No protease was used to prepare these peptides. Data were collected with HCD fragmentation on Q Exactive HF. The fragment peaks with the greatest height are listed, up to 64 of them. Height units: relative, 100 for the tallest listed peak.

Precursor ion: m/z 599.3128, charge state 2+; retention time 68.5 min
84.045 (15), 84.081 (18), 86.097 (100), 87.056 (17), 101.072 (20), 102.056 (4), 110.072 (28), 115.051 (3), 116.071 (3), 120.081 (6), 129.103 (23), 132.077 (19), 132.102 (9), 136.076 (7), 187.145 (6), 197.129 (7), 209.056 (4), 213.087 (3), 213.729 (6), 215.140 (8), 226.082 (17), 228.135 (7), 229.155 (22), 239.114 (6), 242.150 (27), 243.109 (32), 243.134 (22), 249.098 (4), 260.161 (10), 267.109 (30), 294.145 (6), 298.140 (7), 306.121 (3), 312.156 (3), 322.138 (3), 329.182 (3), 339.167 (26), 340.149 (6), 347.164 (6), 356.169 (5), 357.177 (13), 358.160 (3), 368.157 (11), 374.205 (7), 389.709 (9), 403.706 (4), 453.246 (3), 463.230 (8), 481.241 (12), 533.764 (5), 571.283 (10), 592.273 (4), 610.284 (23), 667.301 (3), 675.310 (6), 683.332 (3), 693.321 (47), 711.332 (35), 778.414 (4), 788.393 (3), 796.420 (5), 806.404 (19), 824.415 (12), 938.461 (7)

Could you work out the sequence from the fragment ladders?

Charge 2+ and m/z 599.3128 put the neutral mass of the precursor at 1196.611 Da.

Here is the y series, read from the C-terminus and starting from water plus a proton (19.018):
y1 132.102: +113.084 = L/I
y2 260.161: +128.059 = Q
y3 374.205: +114.044 = N
Remainder from the last y ion to MH+: 823.41 = unidentified residues

b fragments, read from the N-terminus, starting with one proton (1.007):
b2 267.109: +266.102 = a gap consistent with E + H
b3 368.157: +101.048 = T
b4 481.241: +113.084 = L/I
b5 610.284: +129.043 = E
b6 711.332: +101.048 = T
b7 824.415: +113.083 = L/I
b8 938.461: +114.046 = N
From: last b ion; to: whole peptide (MH+ - H2O); difference: 241.15 = a gap consistent with L/I + Q

Sequence with mass gaps: [266.102 Da]TLETLNQL. Read L as L or I.

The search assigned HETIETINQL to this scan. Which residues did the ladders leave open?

266.102 = HE (calculated 266.102)
The whole peptide comes to 1196.604 Da, against 1196.611 measured.

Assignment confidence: almost certain
Assigned peaks:
- 86.097: Imm-L/I
- 693.321: b6-H2O
- 711.332: b6
- 243.109: int(NQ)
- 267.109: b2
- 110.072: Imm-H
- 242.150: y2-H2O
- 610.284: b5
- 243.134: y2-NH3
- 101.072: Imm-Q
- 806.404: b7-H2O
- 87.056: Imm-N
- 84.045: Imm-E-H2O
- 357.177: y3-NH3
- 824.415: b7
- 481.241: b4
- 368.157: b3
- 260.161: y2
- 132.102: y1
- 463.230: b4-H2O
- 215.140: int(TI)
- 938.461: b8
- 228.135: int(IN)
- 197.129: int(TI-H2O)
- 374.205: y3
- 187.145: int(TI-CO)
- 347.164: b6-H2O^2+
- 239.114: a2
- 796.420: a7
- 533.764: b9^2+
- 356.169: b6^2+
- 249.098: b2-H2O
- 102.056: Imm-E
- 592.273: b5-H2O
- 403.706: b7-H2O^2+
- 329.182: int(TIN)
- 453.246: a4
- 683.332: a6